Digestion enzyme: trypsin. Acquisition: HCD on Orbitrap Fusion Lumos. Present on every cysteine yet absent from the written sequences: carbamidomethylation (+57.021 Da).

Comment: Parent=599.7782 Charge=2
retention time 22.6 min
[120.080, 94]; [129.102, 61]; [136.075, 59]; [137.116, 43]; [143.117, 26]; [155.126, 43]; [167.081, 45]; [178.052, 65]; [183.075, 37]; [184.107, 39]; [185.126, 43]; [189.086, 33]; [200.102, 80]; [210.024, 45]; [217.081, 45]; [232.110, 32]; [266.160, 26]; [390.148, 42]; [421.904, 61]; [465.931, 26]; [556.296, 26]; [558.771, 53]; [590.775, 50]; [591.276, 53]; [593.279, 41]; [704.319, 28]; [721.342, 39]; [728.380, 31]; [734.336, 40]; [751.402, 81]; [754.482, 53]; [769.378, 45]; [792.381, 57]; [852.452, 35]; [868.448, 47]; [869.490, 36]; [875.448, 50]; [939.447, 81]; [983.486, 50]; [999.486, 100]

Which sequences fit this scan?
QMFAQM(ox)YQK(+8)
P(correct): 0.99

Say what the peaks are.
155.126 is y1, 593.279 is y4, 721.342 is y5, 792.381 is y6, 939.447 is y7, 137.116 is y1-H2O, 266.160 is y2-NH3, 704.319 is y5-NH3, 728.380 is y6-CH4SO, 875.448 is y7-CH4SO, 390.148 is b3-NH3, 232.110 is a2, 590.775 is prec-H2O++, 120.080 is imm F, 136.075 is imm Y, 591.276 is prec-H2O++ M+1

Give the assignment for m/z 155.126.
That's y1 at m/z 155.126, in other words the last residue (K), charge 1+.

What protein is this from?
Annexin A7 (ANXA7, P20073), residues 456 to 464.

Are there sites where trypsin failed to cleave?
No, none.

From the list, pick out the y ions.
y1, y4, y5, y6 and y7.